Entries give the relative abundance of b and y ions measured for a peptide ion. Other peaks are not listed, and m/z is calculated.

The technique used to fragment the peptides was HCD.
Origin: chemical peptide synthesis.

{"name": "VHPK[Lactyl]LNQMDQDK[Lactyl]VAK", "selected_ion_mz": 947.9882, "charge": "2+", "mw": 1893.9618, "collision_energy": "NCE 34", "peak_list": [[1658.84, 36, "y13"], [1578.76, 3, "b12"], [1561.79, 11, "y12"], [1378.64, 8, "b11"], [1361.67, 37, "y11"], [1263.61, 3, "b10"], [1248.59, 29, "y10"], [1135.56, 10, "b9"], [1020.53, 3, "b8"], [1006.49, 18, "y8"], [898.45, 5, "y14^2+"], [875.45, 16, "y7"], [829.92, 38, "y13^2+"], [761.43, 13, "b6"], [760.42, 21, "y6"], [647.39, 6, "b5"], [632.36, 9, "y5"], [534.30, 6, "b4"], [517.33, 24, "y4"], [334.19, 3, "b3"], [317.22, 13, "y3"], [237.13, 100, "b2"], [218.15, 30, "y2"], [147.11, 14, "y1"]]}

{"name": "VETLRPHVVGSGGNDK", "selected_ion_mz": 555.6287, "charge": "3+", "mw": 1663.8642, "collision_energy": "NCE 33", "peak_list": [[1066.53, 12, "y11"], [932.53, 15, "b8"], [833.46, 73, "b7"], [832.42, 13, "y9"], [783.41, 74, "y15^2+"], [733.35, 72, "y8"], [718.88, 100, "y14^2+"], [634.28, 83, "y7"], [599.35, 13, "b5"], [577.26, 19, "y6"], [490.23, 19, "y5"], [466.77, 22, "b8^2+"], [417.24, 75, "b7^2+"], [376.18, 9, "y3"], [262.14, 26, "y2"], [229.12, 44, "b2"], [147.11, 22, "y1"]]}

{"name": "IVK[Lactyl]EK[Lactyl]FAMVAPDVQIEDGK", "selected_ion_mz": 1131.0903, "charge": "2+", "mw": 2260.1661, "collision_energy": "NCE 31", "peak_list": [[1519.75, 23, "y14"], [1372.68, 50, "y13"], [1358.74, 2, "b11"], [1301.64, 58, "y12"], [1261.69, 2, "b10"], [1190.65, 19, "b9"], [1170.60, 28, "y11"], [1091.58, 8, "b8"], [1074.55, 5, "y18^2+"], [1071.53, 89, "y10"], [1000.49, 100, "y9"], [960.54, 23, "b7"], [889.50, 26, "b6"], [860.43, 13, "y15^2+"], [788.41, 17, "y7"], [760.38, 1, "y14^2+"], [742.43, 27, "b5"], [737.39, 10, "b12^2+"], [631.35, 14, "b10^2+"], [561.29, 20, "y5"], [542.32, 28, "b4"], [448.20, 12, "y4"], [413.28, 47, "b3"], [319.16, 31, "y3"], [213.16, 18, "b2"], [204.13, 7, "y2"], [147.11, 27, "y1"]]}